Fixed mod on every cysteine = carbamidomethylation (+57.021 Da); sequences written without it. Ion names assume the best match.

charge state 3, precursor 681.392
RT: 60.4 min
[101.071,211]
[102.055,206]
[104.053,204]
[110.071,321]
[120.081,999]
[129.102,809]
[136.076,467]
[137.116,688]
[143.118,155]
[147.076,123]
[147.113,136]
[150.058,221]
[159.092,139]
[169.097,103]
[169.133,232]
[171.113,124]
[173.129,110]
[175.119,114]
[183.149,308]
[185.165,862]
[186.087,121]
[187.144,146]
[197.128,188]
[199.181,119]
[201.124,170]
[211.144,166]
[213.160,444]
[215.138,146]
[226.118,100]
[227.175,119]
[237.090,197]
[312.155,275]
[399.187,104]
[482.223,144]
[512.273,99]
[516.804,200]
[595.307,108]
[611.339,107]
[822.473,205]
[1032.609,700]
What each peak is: y1 at 147.11 | y7 at 822.47 | y9 at 1032.61 | y9++ at 516.80 | b2 at 213.16 | y1-H2O at 129.10 | a2 at 185.17 | internal-N[Deamidated]PV at 312.16 | internal-PITAE at 512.27 | internal-PITAEV at 611.34 | imm E at 102.06 | imm F at 120.08
ID: VIAN[Deamidated]PVNSTIPITAEVFKK (prob. 0.30); alternatively VIANPVN[Deamidated]STIPITAEVFKK (prob. 0.25)
The fragments leave the site open.
Precursor neutral mass: 2041.154 Da

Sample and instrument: The sample analysed here came from Homo sapiens. Experimental condition: strain: MCF-7; material: cell lysate; method: SILAC, Q Exactive; silac pair: MCF-7 vs MCF-7 control. MS/MS fragmentation: HCD.